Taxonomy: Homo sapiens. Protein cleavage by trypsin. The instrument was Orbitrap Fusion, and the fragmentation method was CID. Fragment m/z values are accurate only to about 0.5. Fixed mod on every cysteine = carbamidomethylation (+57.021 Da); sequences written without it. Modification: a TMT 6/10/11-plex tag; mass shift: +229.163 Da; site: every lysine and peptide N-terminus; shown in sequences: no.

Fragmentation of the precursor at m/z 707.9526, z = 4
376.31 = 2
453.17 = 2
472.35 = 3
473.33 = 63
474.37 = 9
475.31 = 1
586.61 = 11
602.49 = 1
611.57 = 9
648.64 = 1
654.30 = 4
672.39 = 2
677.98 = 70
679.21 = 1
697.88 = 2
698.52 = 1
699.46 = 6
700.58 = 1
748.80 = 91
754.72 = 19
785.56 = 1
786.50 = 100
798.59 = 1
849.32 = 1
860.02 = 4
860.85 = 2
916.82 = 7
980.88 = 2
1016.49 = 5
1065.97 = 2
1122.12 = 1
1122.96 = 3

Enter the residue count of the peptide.
It contains 23 residues.

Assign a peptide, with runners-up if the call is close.
LLGRVTIAQGGVLPNIQAVLLPK
Confidence: 99%

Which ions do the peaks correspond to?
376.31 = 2 unassigned
453.17 = 2 unassigned
472.35 = 3 unassigned
473.33 = 63 y2
474.37 = 9 y2 iso1
475.31 = 1 unassigned
586.61 = 11 y3
602.49 = 1 unassigned
611.57 = 9 unassigned
648.64 = 1 unassigned
654.30 = 4 unassigned
672.39 = 2 unassigned
677.98 = 70 unassigned
679.21 = 1 unassigned
697.88 = 2 b12²⁺
698.52 = 1 unassigned
699.46 = 6 y4
700.58 = 1 y4 iso1
748.80 = 91 unassigned
754.72 = 19 b13²⁺
785.56 = 1 unassigned
786.50 = 100 unassigned
798.59 = 1 unassigned
849.32 = 1 unassigned
860.02 = 4 b15²⁺
860.85 = 2 unassigned
916.82 = 7 b16²⁺
980.88 = 2 unassigned
1016.49 = 5 b18²⁺
1065.97 = 2 unassigned
1122.12 = 1 unassigned
1122.96 = 3 unassigned

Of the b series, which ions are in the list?
b12, b13, b15, b16 and b18.

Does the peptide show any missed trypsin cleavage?
missed=1; after R4.

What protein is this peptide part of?
Histone H2A type 1-B/E (H2AC4, P04908), residues 97 to 119 (shared; other genes: 2).

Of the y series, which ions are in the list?
y2, y3 and y4.